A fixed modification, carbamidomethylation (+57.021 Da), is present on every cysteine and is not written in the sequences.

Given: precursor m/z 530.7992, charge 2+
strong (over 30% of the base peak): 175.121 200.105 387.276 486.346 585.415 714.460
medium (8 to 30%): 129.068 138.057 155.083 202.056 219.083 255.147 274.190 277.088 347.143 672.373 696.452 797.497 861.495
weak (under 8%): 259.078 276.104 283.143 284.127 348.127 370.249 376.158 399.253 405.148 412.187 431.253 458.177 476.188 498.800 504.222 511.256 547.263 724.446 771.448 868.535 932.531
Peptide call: AGAM[Oxidation]EVVLVR - confident
Chemical formula: C45H81N13O14S
Calculated monoisotopic mass: 1059.5747 Da
Share of listed intensity explained: 87%
Backbone bonds with an ion: 8 of 9
Peak labels: 175.121 -> y1, 274.190 -> y2, 387.276 -> y3, 486.346 -> y4, 585.415 -> y5, 714.460 -> y6, 861.495 -> y7, 431.253 -> y7++, 932.531 -> y8, 129.068 -> b2, 200.105 -> b3, 347.143 -> b4, 476.188 -> b5, 370.249 -> y3-NH3, 696.452 -> y6-H2O, 797.497 -> y7-CH4SO, 399.253 -> y7-CH4SO++, 868.535 -> y8-CH4SO, 283.143 -> b4-CH4SO, 412.187 -> b5-CH4SO, 458.177 -> b5-H2O, 511.256 -> b6-CH4SO, 498.800 -> parent-CH4SO++, 219.083 -> internal-AM[Oxidation], 259.078 -> internal-M[Oxidation]E-H2O, 276.104 -> internal-GAM[Oxidation], 277.088 -> internal-M[Oxidation]E, 348.127 -> internal-AM[Oxidation]E, 376.158 -> internal-M[Oxidation]EV, 405.148 -> internal-GAM[Oxidation]E

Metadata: Derived from Homo sapiens. The enzyme used for digestion was trypsin. Fragmented by HCD.